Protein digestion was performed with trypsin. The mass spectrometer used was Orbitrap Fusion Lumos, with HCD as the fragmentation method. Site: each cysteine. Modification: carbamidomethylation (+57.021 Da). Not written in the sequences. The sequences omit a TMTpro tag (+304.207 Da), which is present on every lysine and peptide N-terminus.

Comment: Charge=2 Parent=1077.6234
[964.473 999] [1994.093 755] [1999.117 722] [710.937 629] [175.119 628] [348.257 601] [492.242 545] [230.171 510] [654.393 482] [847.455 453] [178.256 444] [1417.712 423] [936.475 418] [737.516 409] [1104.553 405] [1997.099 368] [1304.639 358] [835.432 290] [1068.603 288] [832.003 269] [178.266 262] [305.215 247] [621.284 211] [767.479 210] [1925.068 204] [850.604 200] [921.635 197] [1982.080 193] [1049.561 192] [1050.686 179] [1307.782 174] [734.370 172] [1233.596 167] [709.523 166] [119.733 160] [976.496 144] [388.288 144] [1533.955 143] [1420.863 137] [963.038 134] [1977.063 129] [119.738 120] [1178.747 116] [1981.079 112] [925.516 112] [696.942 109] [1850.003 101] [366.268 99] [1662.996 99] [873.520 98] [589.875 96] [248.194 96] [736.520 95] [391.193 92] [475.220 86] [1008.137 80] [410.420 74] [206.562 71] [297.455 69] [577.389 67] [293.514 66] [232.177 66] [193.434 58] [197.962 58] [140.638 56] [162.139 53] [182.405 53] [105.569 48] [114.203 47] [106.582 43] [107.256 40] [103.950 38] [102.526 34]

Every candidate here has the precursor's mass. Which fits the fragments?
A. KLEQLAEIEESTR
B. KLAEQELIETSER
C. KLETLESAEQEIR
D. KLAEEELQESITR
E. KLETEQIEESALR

Option B. How many b and y ions does each candidate match? 14 for A, 24 for B, 5 for C, 9 for D and 5 for E.

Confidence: near certain
Fragment annotation: 175.119 y1, 305.215 tag ion, 391.193 y3, 475.220 y4-NH3, 492.242 y4, 621.284 y5, 654.393 b6(2+), 709.523 a1, 710.937 b7(2+), 734.370 y6, 737.516 b1, 767.479 b8(2+), 832.003 b9(2+), 847.455 y7, 850.604 b2, 873.520 b10-H2O(2+), 921.635 b3, 976.496 y8, 1050.686 b4, 1068.603 precursor-H2O(2+), 1104.553 y9, 1178.747 b5, 1233.596 y10, 1304.639 y11, 1307.782 b6, 1417.712 y12, 1420.863 b7, 1533.955 b8, 1662.996 b9